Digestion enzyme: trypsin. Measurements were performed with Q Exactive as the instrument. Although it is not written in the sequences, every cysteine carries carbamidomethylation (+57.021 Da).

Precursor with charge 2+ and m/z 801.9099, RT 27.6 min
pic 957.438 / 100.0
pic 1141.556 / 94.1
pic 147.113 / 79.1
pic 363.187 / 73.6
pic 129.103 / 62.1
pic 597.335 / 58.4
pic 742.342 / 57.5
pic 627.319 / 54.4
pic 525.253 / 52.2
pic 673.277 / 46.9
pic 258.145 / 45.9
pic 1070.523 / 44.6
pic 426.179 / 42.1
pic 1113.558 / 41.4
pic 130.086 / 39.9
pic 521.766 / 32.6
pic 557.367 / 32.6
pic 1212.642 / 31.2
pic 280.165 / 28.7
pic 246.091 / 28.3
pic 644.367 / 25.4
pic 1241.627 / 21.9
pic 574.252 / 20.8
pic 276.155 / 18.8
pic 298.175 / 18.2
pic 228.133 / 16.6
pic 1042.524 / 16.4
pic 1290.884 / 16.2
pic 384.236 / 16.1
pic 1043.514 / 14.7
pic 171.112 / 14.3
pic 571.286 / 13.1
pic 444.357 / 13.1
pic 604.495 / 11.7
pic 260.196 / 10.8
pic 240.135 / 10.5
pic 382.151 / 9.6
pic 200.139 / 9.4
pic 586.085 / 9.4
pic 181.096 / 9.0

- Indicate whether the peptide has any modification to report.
  No, nothing to report.

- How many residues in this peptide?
  Residues: 16.

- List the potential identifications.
  INRAGDDASGLAVSEK
Chance of being right: 0.99

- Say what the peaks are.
  129.103 (y_1-18); 130.086 (y_1-17); 147.113 (y_1); 171.112 (internal GL); 200.139 (a_2); 228.133 (b_2); 258.145 (y_2-18); 276.155 (y_2); 363.187 (y_3); 384.236 (b_3); 571.286 (b_12^2+); 627.319 (b_6); 742.342 (b_7); 957.438 (b_10); 1042.524 (a_11); 1070.523 (b_11); 1113.558 (a_12); 1141.556 (b_12)

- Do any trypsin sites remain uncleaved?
  Uncut after R3; total 1.

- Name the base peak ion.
  The ion at m/z 957.438 is b_10, corresponding to the first 10 residues (INRAGDDASG), charge 1+.